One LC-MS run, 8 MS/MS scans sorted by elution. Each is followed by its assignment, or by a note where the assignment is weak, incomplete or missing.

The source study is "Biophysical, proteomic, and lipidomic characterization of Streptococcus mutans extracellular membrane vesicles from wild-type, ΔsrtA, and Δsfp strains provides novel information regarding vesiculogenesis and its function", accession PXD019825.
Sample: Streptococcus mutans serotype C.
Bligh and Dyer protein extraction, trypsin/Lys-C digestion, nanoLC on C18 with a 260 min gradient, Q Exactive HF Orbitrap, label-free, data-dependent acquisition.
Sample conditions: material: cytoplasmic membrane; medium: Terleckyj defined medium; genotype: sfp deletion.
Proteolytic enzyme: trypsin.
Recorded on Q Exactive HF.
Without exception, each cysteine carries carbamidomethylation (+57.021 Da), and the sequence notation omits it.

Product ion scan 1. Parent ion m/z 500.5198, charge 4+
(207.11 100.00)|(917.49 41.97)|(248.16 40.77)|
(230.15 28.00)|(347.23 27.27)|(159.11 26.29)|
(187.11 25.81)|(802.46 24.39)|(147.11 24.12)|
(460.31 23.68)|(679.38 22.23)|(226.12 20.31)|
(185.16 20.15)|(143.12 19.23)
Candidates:
1. VSFTKPYMKN[+0.9840]DQVLVTK, 85%
2. VSFTKPYMKNDQ[+0.9840]VLVTK, 5%
Peak identities (first sequence):
- 147.11: y1
- 159.11: a2
- 187.11: b2
- 230.15: y2-H2O
- 248.16: y2
- 347.23: y3
- 460.31: y4
- 802.46: y7
- 917.49: y8

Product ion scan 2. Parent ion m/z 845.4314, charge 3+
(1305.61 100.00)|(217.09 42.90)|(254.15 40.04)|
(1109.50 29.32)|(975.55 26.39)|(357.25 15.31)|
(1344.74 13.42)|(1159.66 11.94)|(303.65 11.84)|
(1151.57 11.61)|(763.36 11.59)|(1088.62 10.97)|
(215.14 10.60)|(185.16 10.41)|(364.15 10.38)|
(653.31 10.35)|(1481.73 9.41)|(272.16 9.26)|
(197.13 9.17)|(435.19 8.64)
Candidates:
1. AAYEAAVAANDAANAALTAENTAIKK with an M+1 precursor, 35%
2. AAYEAAVAAN[+0.9840]DAANAALTAENTAIKK, 25%
3. something else, 40%
Either deamidation, or the instrument picked a heavier isotope.
Peak identities (first sequence):
- 435.19: b4
- 975.55: y9
- 1088.62: y10
- 1159.66: y11
- 1344.74: y13

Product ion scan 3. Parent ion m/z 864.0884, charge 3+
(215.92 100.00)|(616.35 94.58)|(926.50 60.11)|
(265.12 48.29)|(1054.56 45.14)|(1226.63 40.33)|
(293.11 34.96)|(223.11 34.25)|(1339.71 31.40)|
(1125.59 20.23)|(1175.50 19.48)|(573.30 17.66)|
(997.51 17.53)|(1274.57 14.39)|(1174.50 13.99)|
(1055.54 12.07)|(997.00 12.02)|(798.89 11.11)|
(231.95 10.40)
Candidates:
1. YEDCADADLVVITAGAPQKPGE[+14.0157]TR, 35%
2. something else, 65%
Peak identities:
- 265.12: a2
- 293.11: b2
- 573.30: y5
- 926.50: y8
- 1054.56: y10
- 1125.59: y11
- 1226.63: y12
- 1339.71: y13

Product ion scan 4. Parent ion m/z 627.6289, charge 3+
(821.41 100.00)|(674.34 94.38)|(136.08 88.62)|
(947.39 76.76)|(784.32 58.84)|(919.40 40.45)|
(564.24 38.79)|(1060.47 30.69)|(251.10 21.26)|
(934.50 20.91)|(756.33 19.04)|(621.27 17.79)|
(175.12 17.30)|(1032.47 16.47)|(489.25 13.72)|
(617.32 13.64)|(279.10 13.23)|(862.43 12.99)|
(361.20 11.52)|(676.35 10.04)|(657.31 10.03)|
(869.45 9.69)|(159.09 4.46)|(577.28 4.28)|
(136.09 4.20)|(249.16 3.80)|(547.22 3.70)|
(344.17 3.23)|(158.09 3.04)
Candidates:
1. RYEN[+0.9840]GYYLFGQQWR, 90%
Peak identities:
- 136.08: immonium Y
- 158.09: y1-NH3
- 159.09: immonium W
- 175.12: y1
- 344.17: y2-NH3
- 361.20: y2
- 489.25: y3
- 547.22: b4-NH3
- 564.24: b4
- 617.32: y4
- 621.27: b5
- 657.31: y5-NH3
- 674.34: y5
- 756.33: a6
- 784.32: b6
- 821.41: y6
- 919.40: a7
- 934.50: y7
- 947.39: b7
- 1032.47: a8
- 1060.47: b8

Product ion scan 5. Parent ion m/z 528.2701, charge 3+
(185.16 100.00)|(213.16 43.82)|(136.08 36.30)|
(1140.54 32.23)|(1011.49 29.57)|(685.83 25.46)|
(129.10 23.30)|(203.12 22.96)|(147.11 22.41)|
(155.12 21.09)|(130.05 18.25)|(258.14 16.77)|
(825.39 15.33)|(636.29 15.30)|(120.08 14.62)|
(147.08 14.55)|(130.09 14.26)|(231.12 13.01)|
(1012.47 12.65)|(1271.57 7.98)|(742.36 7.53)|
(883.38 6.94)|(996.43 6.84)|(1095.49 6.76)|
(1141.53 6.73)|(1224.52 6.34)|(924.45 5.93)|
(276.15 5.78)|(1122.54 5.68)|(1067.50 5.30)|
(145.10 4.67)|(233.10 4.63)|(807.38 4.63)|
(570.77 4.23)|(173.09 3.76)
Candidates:
1. VLVMESVADELVEK with a sodium ion in place of a proton (+21.982 Da) (unlocalised), 90%
Peak identities:
- 129.10: y1-H2O
- 130.09: y1-NH3
- 147.11: y1
- 185.16: a2
- 203.12: VM-CO internal
- 213.16: b2
- 231.12: VM internal
- 258.14: y2-H2O
- 276.15: y2
- 570.77: y10^2+
- 636.29: y11^2+
- 685.83: y12^2+
- 742.36: y13^2+
- 807.38: y7-H2O
- 825.39: y7
- 924.45: y8
- 1011.49: y9
- 1067.50: a10
- 1095.49: b10
- 1122.54: y10-H2O
- 1140.54: y10
- 1271.57: y11

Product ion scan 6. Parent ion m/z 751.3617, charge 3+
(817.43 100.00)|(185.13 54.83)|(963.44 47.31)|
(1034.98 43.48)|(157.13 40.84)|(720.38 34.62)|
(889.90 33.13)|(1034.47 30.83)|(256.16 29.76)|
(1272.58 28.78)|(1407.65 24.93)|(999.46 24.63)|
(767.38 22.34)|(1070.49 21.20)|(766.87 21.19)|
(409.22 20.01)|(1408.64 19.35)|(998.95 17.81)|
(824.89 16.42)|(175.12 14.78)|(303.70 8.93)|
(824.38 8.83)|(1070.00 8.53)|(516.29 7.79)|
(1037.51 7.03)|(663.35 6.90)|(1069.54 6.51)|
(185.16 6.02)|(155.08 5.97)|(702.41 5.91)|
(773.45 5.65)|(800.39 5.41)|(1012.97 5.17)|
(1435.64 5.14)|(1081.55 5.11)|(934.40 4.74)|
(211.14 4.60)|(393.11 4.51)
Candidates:
1. LAAAFMDSLATTGYPGFGNGLR plus a sodium ion in place of a proton (+21.982 Da), site not determined, 90%
Peak identities:
- 155.08: PG internal
- 157.13: a2
- 175.12: y1
- 185.13: b2
- 256.16: b3
- 409.22: y8^2+
- 516.29: y5
- 663.35: y6
- 720.38: y7
- 800.39: y8-NH3
- 817.43: y8
- 824.38: y16^2+
- 824.89: y16^2+ isotope
- 889.90: y17^2+
- 963.44: y18^2+
- 998.95: y19^2+
- 1034.47: y20^2+
- 1034.98: y20^2+ isotope
- 1037.51: y10
- 1070.00: y21^2+
- 1070.49: y21^2+ isotope
- 1272.58: b13
- 1407.65: a14
- 1435.64: b14

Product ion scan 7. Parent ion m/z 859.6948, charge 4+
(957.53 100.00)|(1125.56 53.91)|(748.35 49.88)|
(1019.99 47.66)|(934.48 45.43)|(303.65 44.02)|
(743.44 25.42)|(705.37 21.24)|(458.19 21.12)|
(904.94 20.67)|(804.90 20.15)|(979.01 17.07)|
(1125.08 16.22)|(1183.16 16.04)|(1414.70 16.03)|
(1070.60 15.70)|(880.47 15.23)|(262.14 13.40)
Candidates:
1. HVGPAKVFNSEEEAIEAVLNDDIVDGDVVVVR with an M+1 precursor, 60%
2. something else, 40%
Peak identities:
- 743.44: y7
- 748.35: b14^2+
- 804.90: b15^2+
- 904.94: b17^2+
- 957.53: y9
- 1414.70: y13

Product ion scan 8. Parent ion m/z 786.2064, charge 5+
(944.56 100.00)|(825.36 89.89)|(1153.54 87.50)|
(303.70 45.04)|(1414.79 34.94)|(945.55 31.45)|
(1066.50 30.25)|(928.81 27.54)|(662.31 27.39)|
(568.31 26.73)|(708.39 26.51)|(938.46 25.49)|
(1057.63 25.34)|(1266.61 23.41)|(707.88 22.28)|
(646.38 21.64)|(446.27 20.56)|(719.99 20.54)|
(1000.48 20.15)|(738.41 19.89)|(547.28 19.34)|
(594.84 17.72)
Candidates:
1. QKAVDTLGEEAAAVFDAHLM[+15.9949]VLADPEMIGQIKETIR with an M+1 precursor, 60%
2. something else, 40%
Peak identities:
- 594.84: y10^2+
- 646.38: y5
- 707.88: y12^2+
- 708.39: y12^2+ isotope
- 738.41: b7-H2O
- 928.81: y25^3+
- 944.56: y8
- 1057.63: y9
- 1266.61: b13-H2O
- 1414.79: y12